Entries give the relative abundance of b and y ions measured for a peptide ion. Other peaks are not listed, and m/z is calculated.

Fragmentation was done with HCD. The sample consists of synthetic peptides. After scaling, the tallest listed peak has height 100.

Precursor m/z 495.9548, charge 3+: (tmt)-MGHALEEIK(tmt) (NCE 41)
```
1. (278.15 : 100) "b3 2+"
2. (313.67 : 29) "b4 2+"
3. (361.21 : 9) "b1"
4. (370.21 : 3) "b5 2+"
5. (376.28 : 41) "y1"
6. (418.23 : 50) "b2"
7. (434.73 : 3) "b6 2+"
8. (489.36 : 22) "y2"
9. (555.29 : 37) "b3"
10. (618.40 : 14) "y3"
11. (626.33 : 15) "b4"
12. (739.41 : 1) "b5"
13. (747.45 : 17) "y4"
14. (860.53 : 4) "y5"
15. (868.45 : 2) "b6"
```

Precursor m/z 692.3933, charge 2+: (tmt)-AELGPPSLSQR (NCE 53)
```
1. (175.12 : 46) "y1"
2. (301.21 : 57) "b1"
3. (303.18 : 6) "y2"
4. (390.21 : 5) "y3"
5. (430.25 : 100) "b2"
6. (503.29 : 3) "y4"
7. (543.33 : 30) "b3"
8. (590.33 : 2) "y5"
9. (600.36 : 82) "b4"
10. (687.38 : 4) "y6"
11. (697.41 : 4) "b5"
12. (784.43 : 4) "y7"
13. (841.45 : 3) "y8"
14. (881.49 : 2) "b7"
15. (954.54 : 2) "y9"
```

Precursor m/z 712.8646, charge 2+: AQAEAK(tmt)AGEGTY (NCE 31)
```
1. (182.08 : 31) "y1"
2. (200.10 : 34) "b2"
3. (283.13 : 15) "y2"
4. (450.26 : 34) "b7 2+"
5. (478.77 : 20) "b8 2+"
6. (543.29 : 30) "b9 2+"
7. (613.32 : 46) "y10 2+"
8. (828.48 : 100) "b6"
9. (899.51 : 45) "b7"
10. (954.51 : 21) "y7"
11. (956.54 : 28) "b8"
12. (1025.55 : 25) "y8"
13. (1085.58 : 12) "b9"
14. (1154.59 : 13) "y9"
15. (1225.63 : 33) "y10"
```

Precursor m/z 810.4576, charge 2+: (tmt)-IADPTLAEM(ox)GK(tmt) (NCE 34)
```
1. (343.25 : 19) "b1"
2. (376.28 : 5) "y1"
3. (414.29 : 12) "b2"
4. (433.30 : 10) "y2"
5. (529.32 : 100) "b3"
6. (580.33 : 2) "y3"
7. (709.38 : 2) "y4"
8. (727.42 : 2) "b5"
9. (780.41 : 2) "y5"
10. (840.50 : 5) "b6"
11. (911.54 : 5) "b7"
12. (1040.58 : 5) "b8"
13. (1091.60 : 24) "y8"
14. (1206.62 : 2) "y9"
15. (1277.66 : 5) "y10"
```

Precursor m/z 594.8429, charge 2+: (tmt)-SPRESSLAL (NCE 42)
```
1. (132.10 : 88) "y1"
2. (203.14 : 77) "y2"
3. (317.20 : 100) "b1"
4. (350.20 : 24) "b4 2+"
5. (393.72 : 25) "b5 2+"
6. (436.75 : 11) "y8 2+"
7. (437.24 : 94) "b6 2+"
8. (493.78 : 84) "b7 2+"
9. (529.30 : 57) "b8 2+"
10. (570.36 : 6) "b3"
11. (699.40 : 3) "b4"
12. (786.43 : 7) "b5"
13. (872.48 : 47) "y8"
14. (873.46 : 44) "b6"
15. (986.55 : 15) "b7"
```

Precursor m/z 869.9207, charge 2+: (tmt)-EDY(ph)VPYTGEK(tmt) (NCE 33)
```
1. (359.21 : 23) "b1"
2. (376.28 : 40) "y1"
3. (462.26 : 1) "y6 2+"
4. (474.24 : 54) "b2"
5. (505.32 : 8) "y2"
6. (562.34 : 27) "y3"
7. (663.39 : 26) "y4"
8. (717.27 : 40) "b3"
9. (816.34 : 69) "b4"
10. (826.45 : 6) "y5"
11. (913.39 : 3) "b5"
12. (923.50 : 100) "y6"
13. (1022.57 : 9) "y7"
14. (1076.45 : 9) "b6"
15. (1177.50 : 1) "b7"
16. (1265.60 : 10) "y8"
17. (1363.57 : 7) "b9"
18. (1380.63 : 7) "y9"
```

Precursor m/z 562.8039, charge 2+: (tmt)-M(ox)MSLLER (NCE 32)
```
1. (175.12 : 100) "y1"
2. (304.16 : 3) "y2"
3. (377.21 : 6) "b1"
4. (417.25 : 2) "y3"
5. (508.25 : 1) "b2"
6. (595.28 : 5) "b3"
7. (617.36 : 6) "y5"
8. (708.36 : 11) "b4"
9. (748.40 : 10) "y6"
10. (821.45 : 7) "b5"
11. (950.49 : 6) "b6"
```

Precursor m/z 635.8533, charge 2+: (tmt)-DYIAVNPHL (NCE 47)
```
1. (269.16 : 45) "y2"
2. (345.20 : 76) "b1"
3. (366.21 : 8) "y3"
4. (508.26 : 100) "b2"
5. (621.34 : 85) "b3"
6. (692.38 : 90) "b4"
7. (763.45 : 5) "y7"
8. (791.45 : 16) "b5"
9. (905.49 : 7) "b6"
```

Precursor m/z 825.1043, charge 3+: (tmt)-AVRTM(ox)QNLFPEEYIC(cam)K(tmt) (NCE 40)
```
1. (268.66 : 1) "y2 2+"
2. (278.69 : 4) "b3 2+"
3. (301.21 : 13) "b1"
4. (329.22 : 1) "b4 2+"
5. (376.28 : 54) "y1"
6. (400.28 : 16) "b2"
7. (523.78 : 25) "b7 2+"
8. (536.31 : 100) "y2"
9. (556.38 : 4) "b3"
10. (580.33 : 13) "b8 2+"
11. (584.30 : 2) "y7 2+"
12. (649.39 : 43) "y3"
13. (653.86 : 9) "b9 2+"
14. (657.42 : 3) "b4"
15. (702.39 : 1) "b10 2+"
16. (766.91 : 2) "b11 2+"
17. (804.46 : 3) "b5"
18. (812.45 : 32) "y4"
19. (831.43 : 3) "b12 2+"
20. (941.50 : 24) "y5"
21. (1046.56 : 5) "b7"
22. (1070.54 : 16) "y6"
23. (1159.65 : 5) "b8"
24. (1167.59 : 54) "y7"
25. (1306.71 : 3) "b9"
26. (1314.66 : 7) "y8"
27. (1427.74 : 2) "y9"
```

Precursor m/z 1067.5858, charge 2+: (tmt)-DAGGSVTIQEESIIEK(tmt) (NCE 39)
```
1. (345.20 : 73) "b1"
2. (376.28 : 100) "y1"
3. (416.23 : 28) "b2"
4. (473.26 : 22) "b3"
5. (505.32 : 69) "y2"
6. (530.28 : 27) "b4"
7. (617.31 : 75) "b5"
8. (618.40 : 68) "y3"
9. (716.38 : 57) "b6"
10. (731.49 : 16) "y4"
11. (817.43 : 74) "b7"
12. (930.51 : 37) "b8"
13. (947.56 : 23) "y6"
14. (1058.57 : 37) "b9"
15. (1076.60 : 15) "y7"
16. (1187.61 : 20) "b10"
17. (1204.66 : 17) "y8"
18. (1316.65 : 11) "b11"
19. (1403.69 : 9) "b12"
20. (1418.79 : 9) "y10"
21. (1516.77 : 2) "b13"
22. (1629.85 : 3) "b14"
```

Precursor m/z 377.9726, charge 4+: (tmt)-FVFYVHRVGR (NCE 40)
```
1. (175.12 : 20) "y1"
2. (232.14 : 7) "y2"
3. (244.16 : 4) "y4 2+"
4. (296.17 : 4) "y7 3+"
5. (312.69 : 21) "y5 2+"
6. (331.21 : 21) "y3"
7. (362.22 : 24) "y6 2+"
8. (377.24 : 100) "b1"
9. (443.75 : 18) "y7 2+"
10. (476.31 : 44) "b2"
11. (487.31 : 3) "y4"
12. (517.29 : 4) "y8 2+"
13. (623.38 : 7) "b3"
14. (624.37 : 5) "y5"
```

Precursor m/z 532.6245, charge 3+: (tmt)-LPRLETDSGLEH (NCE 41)
```
1. (156.08 : 100) "y1"
2. (285.12 : 5) "y2"
3. (298.71 : 5) "b3 2+"
4. (343.25 : 20) "b1"
5. (419.77 : 4) "b5 2+"
6. (470.29 : 2) "b6 2+"
7. (527.81 : 40) "b7 2+"
8. (542.26 : 1) "y5"
9. (571.32 : 11) "b8 2+"
10. (599.84 : 35) "b9 2+"
11. (656.38 : 8) "b10 2+"
12. (720.90 : 6) "b11 2+"
13. (1054.61 : 5) "b7"
14. (1141.64 : 1) "b8"
15. (1198.66 : 11) "b9"
```

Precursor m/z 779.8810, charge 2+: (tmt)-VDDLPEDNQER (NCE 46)
```
1. (175.12 : 37) "y1"
2. (304.16 : 6) "y2"
3. (329.24 : 10) "b1"
4. (432.22 : 4) "y3"
5. (444.27 : 24) "b2"
6. (546.26 : 36) "y4"
7. (559.29 : 100) "b3"
8. (661.29 : 7) "y5"
9. (672.38 : 21) "b4"
10. (769.43 : 1) "b5"
11. (790.33 : 1) "y6"
12. (887.39 : 6) "y7"
13. (898.47 : 2) "b6"
14. (1000.47 : 12) "y8"
15. (1013.50 : 3) "b7"
16. (1115.50 : 3) "y9"
```